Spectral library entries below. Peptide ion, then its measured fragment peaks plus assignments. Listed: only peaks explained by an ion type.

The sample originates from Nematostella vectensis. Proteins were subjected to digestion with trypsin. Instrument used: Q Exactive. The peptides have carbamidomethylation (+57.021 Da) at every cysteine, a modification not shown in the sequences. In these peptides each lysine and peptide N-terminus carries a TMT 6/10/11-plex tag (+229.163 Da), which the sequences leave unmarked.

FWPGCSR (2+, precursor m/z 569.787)
112.087|18 (R-NH3 immonium)
133.042|20 (C(cam) immonium)
155.081|4 (int. PG)
157.108|3 (y1-H2O)
158.092|21 (y1-NH3)
175.118|49 (y1)
230.169|100 (cleaved tag)
245.123|12 (y2-NH3)
248.069|4 (int. CS)
262.150|9 (y2)
315.110|16 (int. PGC)
349.242|31 (a1)
377.237|76 (b1)
402.142|5 (int. PGCS)
405.153|7 (y3-NH3)
462.174|3 (y4-NH3)
479.201|6 (y4)
535.321|17 (a2)
559.227|34 (y5-NH3)
563.315|54 (b2)
576.253|57 (y5)
660.367|4 (b3)
717.388|23 (b4)
744.322|4 (y6-H2O)
745.305|11 (y6-NH3)
762.331|34 (y6)
849.424|9 (a5)
877.418|8 (b5)
Reliability: 99%

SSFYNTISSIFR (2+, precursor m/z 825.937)
112.087|9 (R-NH3 immonium)
120.080|27 (F immonium)
136.075|12 (Y immonium)
158.091|17 (y1-NH3)
175.118|82 (y1)
201.123|5 (int. IS)
230.169|100 (cleaved tag)
289.205|23 (a1)
305.159|39 (y2-NH3)
317.200|38 (b1)
322.186|14 (y2)
376.237|13 (a2)
404.232|30 (b2)
435.270|7 (y3)
522.303|8 (y4)
523.305|22 (a3)
551.300|36 (b3)
609.332|15 (y5)
686.367|8 (a4)
714.362|34 (b4)
722.413|10 (y6)
823.464|12 (y7)
828.404|34 (b5)
901.454|6 (a6)
911.440|37 (b6-H2O)
920.477|6 (y8-NH3)
929.452|49 (b6)
937.505|26 (y8)
1024.525|17 (b7-H2O)
1042.535|21 (b7)
1100.567|30 (y9)
1111.549|7 (b8-H2O)
1129.566|15 (b8)
1198.587|31 (b9-H2O)
1216.596|17 (b9)
1247.636|20 (y10)
1311.676|11 (b10-H2O)
1329.678|7 (b10)
1334.666|38 (y11)
Reliability: 99%

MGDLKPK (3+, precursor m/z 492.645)
230.169|100 (cleaved tag)
333.214|5 (a1)
361.208|7 (b1)
376.274|31 (y1)
418.230|4 (b2)
529.850|2 (y5++)
533.256|44 (b3)
646.339|4 (b4)
830.582|5 (y3)
943.666|52 (y4)
975.600|6 (a5)
1003.596|17 (b5)
1115.712|14 (y6)
Reliability: 99%

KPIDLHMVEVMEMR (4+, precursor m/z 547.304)
102.055|1 (E immonium)
104.053|15 (M immonium)
110.071|80 (H immonium)
158.094|5 (y1-NH3)
175.118|8 (y1)
201.122|2 (int. ID-CO)
203.120|7 (int. MV-CO)
223.154|2 (int. LH-CO)
229.117|3 (int. ID)
230.169|5 (cleaved tag)
231.115|3 (int. MV)
251.149|5 (int. LH)
261.089|3 (int. ME)
269.105|2 (int. HM)
289.131|3 (y2-NH3)
306.158|15 (y2)
326.169|2 (int. PID)
328.185|1 (int. VEV)
360.157|3 (int. MVE)
382.189|2 (int. LHM)
435.200|2 (y3)
549.213|1 (y4-NH3)
559.431|4 (a1)
566.240|7 (y4)
587.425|7 (b1)
665.308|10 (y5)
769.567|1 (a3)
776.339|3 (y6-H2O)
794.350|20 (y6)
797.561|2 (b3)
893.417|16 (y7)
912.588|100 (b4)
997.676|4 (a5)
1024.458|11 (y8)
1025.672|61 (b5)
1134.735|20 (a6)
1161.515|2 (y9)
1162.729|31 (b6)
1265.774|2 (a7)
1293.770|6 (b7)
1364.842|2 (a8)
1392.839|2 (b8)
1521.880|6 (b9)
Reliability: 99%

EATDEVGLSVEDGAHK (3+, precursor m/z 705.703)
102.055|9 (E immonium)
110.071|30 (H immonium)
143.117|6 (int. GL-CO)
159.112|9 (int. SV-CO)
171.112|4 (int. GL)
183.112|4 (int. LS-H2O)
187.106|9 (int. SV)
201.122|4 (int. LS)
229.117|3 (int. EV)
230.169|44 (cleaved tag)
240.133|13 (int. GLS-H2O)
245.076|5 (int. DE)
258.144|6 (int. GLS)
331.216|4 (a1)
359.211|9 (b1)
376.274|60 (y1)
430.248|7 (b2)
513.333|100 (y2)
531.295|6 (b3)
584.370|18 (y3)
641.390|63 (y4)
646.322|36 (b4)
738.407|3 (y5-H2O)
747.368|8 (a5)
756.417|44 (y5)
775.364|84 (b5)
846.437|6 (a6)
867.448|22 (y6-H2O)
874.432|43 (b6)
885.459|41 (y6)
913.443|4 (b7-H2O)
931.453|91 (b7)
984.527|20 (y7)
1016.543|5 (a8)
1044.537|16 (b8)
1053.551|3 (y8-H2O)
1071.558|24 (y8)
1113.557|23 (b9-H2O)
1131.569|18 (b9)
1184.641|5 (y9)
1241.662|9 (y10)
1474.706|6 (b12)
Reliability: 99%